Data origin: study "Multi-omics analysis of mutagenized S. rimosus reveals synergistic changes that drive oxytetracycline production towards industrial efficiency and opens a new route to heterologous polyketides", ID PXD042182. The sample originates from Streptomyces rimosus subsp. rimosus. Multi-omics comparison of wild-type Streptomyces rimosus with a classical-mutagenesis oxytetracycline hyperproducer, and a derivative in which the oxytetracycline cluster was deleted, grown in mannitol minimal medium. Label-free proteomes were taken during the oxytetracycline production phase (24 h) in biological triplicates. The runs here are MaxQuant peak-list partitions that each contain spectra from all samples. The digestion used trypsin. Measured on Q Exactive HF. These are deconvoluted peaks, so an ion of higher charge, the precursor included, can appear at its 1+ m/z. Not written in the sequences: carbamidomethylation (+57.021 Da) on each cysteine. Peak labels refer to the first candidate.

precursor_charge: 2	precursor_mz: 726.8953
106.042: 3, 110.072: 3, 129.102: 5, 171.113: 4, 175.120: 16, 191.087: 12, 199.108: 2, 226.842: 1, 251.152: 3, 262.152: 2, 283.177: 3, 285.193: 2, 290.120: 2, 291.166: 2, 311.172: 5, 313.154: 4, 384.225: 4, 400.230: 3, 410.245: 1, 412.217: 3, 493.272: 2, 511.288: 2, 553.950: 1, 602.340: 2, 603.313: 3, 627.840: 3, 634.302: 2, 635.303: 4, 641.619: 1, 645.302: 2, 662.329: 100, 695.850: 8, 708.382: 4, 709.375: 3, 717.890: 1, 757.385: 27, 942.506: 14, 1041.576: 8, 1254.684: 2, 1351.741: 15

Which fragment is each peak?
129.102: y1-H2O, 171.113: a2, 199.108: b2, 283.177: internal GKP, 285.193: internal VGK, 291.166: y3, 311.172: internal PGGV, 313.154: b4, 384.225: a5, 412.217: b5, 493.272: b6-H2O, 511.288: b6, 603.313: y7, 627.840: y15^2, 717.890: precursor-H2O^2, 757.385: y9, 942.506: y11, 1041.576: y12, 1254.684: y15, 1351.741: y16

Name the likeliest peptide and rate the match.
TPGGVVGKPGGPTGGSK - 0.99

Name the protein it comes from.
PPE family domain-containing protein (SRIMR7_15130, A0ABY3Z0L0), residues 414 to 430.

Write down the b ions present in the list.
b2, b4, b5 and b6.